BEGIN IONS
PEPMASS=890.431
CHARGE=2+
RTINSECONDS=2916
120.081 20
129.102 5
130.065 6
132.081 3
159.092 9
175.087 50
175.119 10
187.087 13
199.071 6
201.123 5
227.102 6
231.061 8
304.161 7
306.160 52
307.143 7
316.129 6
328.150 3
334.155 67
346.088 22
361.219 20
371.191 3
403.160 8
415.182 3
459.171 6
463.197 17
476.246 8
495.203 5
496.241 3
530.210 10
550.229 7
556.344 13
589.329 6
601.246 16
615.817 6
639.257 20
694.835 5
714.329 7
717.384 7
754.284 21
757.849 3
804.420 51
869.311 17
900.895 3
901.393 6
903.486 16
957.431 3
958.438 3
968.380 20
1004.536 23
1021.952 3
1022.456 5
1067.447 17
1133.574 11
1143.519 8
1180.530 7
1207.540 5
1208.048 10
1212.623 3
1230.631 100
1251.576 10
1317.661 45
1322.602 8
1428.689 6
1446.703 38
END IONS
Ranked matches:
  FWESPETVSQLDSVR [99%]
Modified residues: none
Theoretical neutral mass: 1778.8475 Da
Matched intensity: 61%
Source protein: SWI/SNF complex subunit SMARCC1 (SMARCC1, Q92922)
Protein positions: 42-56
Neutral mass: 1778.847 Da
Order taken from the database: F1-W2, S13-V14
Peaks accounted for: 120.081 [imm(F)]; 159.092 [imm(W)]; 175.119 [y1]; 201.123 [int. TV]; 227.102 [int. PE]; 306.160 [a2]; 316.129 [int. WE]; 328.150 [int. PET]; 334.155 [b2]; 361.219 [y3]; 403.160 [int. WES]; 415.182 [int. SPET]; 463.197 [b3]; 476.246 [y4]; 550.229 [b4]; 589.329 [y5]; 615.817 [y11^2]; 717.384 [y6]; 804.420 [y7]; 903.486 [y8]; 958.438 [b8-H2O]; 1004.536 [y9]; 1133.574 [y10]; 1212.623 [y11-H2O]; 1230.631 [y11]; 1317.661 [y12]; 1428.689 [y13-H2O]; 1446.703 [y13]

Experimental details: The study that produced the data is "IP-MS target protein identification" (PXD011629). Conditions of this sample: material: SDS-PAGE gel band of immunoprecipitate; treatment: immunoprecipitation with monoclonal antibody; extract: antibody pull-down, in-gel digest. Enzymatic digestion was performed using trypsin. Fragmentation type: HCD.